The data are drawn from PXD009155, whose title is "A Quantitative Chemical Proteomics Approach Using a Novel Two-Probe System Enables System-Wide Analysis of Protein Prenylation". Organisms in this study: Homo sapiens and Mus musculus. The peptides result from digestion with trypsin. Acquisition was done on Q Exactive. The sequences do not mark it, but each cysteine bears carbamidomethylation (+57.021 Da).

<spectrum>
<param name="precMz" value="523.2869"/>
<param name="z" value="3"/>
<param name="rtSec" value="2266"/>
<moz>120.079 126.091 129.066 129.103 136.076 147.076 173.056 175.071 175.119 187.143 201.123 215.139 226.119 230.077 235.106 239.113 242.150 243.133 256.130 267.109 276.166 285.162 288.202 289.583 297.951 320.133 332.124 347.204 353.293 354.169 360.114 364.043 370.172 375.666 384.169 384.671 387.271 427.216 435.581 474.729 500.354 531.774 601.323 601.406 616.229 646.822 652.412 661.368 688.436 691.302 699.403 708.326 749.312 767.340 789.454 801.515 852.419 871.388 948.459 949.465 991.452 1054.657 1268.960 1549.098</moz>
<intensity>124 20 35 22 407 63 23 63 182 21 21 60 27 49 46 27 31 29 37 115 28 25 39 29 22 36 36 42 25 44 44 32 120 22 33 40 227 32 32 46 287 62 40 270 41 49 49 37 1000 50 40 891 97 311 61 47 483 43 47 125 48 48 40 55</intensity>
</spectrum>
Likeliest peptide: HEKEDGAISTIVLR
Certainty: very high, 99%
Mods: none | Molecular formula: C67H114N20O23 | Theoretical neutral mass: 1566.8366 Da | Intensity explained: 43% | Measured neutral mass: 1566.839 Da | Order taken from the database: H1-E2, K3-A7
Fragment ions: 688.436 is y6; 767.340 is b7; 500.354 is y4; 601.406 is y5; 387.271 is y3; 175.119 is y1; 267.109 is b2; 749.312 is b7-H2O; 215.139 is int. TI; 801.515 is y7; 288.202 is y2; 129.066 is int. GA; 384.169 is b7 2+; 242.150 is int. GAI; 239.113 is a2; 173.056 is int. DG; 187.143 is int. TI-CO; 201.123 is int. IS